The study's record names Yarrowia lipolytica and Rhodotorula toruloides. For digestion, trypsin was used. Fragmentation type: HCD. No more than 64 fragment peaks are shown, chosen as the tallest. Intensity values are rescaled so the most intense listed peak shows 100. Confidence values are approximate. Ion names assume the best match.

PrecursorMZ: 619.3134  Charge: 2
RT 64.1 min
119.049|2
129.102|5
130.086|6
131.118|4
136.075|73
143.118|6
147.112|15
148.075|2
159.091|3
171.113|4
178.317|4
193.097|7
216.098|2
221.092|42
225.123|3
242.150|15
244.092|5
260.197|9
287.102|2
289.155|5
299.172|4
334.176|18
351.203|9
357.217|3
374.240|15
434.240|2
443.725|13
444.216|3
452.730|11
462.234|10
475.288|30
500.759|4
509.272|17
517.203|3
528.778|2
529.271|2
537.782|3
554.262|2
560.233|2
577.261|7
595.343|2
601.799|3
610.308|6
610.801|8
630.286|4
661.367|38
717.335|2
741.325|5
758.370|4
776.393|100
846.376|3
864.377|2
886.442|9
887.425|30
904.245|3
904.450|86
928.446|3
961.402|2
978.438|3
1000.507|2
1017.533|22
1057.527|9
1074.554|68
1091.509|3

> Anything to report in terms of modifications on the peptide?
No modification to report.

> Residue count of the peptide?
Its length is 10 residues.

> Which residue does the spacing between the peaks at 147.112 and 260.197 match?
Measured gap 113.085 versus residue mass 113.084: a match to leucine or isoleucine (L/I).

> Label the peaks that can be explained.
147.11: y1 +K; 260.20: y2 +I; 374.24: y3 +N; 475.29: y4 +T; 661.37: y5 +W; 776.39: y6 +D; 904.45: y7 +Q; 452.73: y7++; 1017.53: y8 +L; 509.27: y8++; 1074.55: y9 +G; 537.78: y9++; 221.09: b2 +YG; 334.18: b3 +L; 462.23: b4 +Q; 577.26: b5 +D; 978.44: b8 +WTN; 1091.51: b9 +I; 129.10: y1-H2O; 130.09: y1-NH3; 357.22: y3-NH3; 886.44: y7-H2O; 887.43: y7-NH3; 443.73: y7-H2O++; 1000.51: y8-NH3; 500.76: y8-NH3++; 1057.53: y9-NH3; 528.78: y9-H2O++; 529.27: y9-NH3++; 560.23: b5-NH3; 846.38: b7-H2O; 961.40: b8-NH3; 193.10: a2; 434.24: a4; 610.31: parent-H2O++; 610.80: parent-NH3++; 143.12: internal GL-CO; 171.11: internal GL; 216.10: internal TN; 242.15: internal LQ; 244.09: internal QD; 299.17: internal GLQ; 517.20: internal DWTN; 136.08: imm(Y); 159.09: imm(W)

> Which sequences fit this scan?
YGLQDWTNIK 0.99

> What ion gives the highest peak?
m/z: 776.393 | Ion: y6 | Description: the last 6 residues (DWTNIK), charge 1+

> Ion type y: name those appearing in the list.
y1, y2, y3, y4, y5, y6, y7, y8 and y9.